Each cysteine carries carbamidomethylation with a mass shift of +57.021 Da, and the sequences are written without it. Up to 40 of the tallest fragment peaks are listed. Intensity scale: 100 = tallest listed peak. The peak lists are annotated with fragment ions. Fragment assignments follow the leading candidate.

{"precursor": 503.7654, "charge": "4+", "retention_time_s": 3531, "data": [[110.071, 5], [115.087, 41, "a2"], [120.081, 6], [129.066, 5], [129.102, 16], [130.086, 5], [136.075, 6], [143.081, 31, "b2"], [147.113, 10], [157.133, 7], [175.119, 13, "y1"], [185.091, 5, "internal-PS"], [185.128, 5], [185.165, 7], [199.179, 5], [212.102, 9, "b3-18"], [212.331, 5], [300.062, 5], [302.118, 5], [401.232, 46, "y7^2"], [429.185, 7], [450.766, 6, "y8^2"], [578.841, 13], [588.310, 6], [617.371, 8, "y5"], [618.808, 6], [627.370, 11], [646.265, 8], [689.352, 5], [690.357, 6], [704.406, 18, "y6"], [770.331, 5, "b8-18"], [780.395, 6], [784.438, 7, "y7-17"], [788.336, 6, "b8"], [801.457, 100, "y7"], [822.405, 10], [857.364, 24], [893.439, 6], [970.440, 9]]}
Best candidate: AASGT(+27.99)KEDPNLVPSISNKR [20%]; else AAS(+27.99)GTKEDPNLVPSISNKR [10%]
Observed mass: 2011.032 Da

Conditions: The sample was sourced from Mus musculus. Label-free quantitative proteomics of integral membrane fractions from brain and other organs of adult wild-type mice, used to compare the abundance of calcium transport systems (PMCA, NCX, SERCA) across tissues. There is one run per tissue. Proteolysis was carried out with trypsin.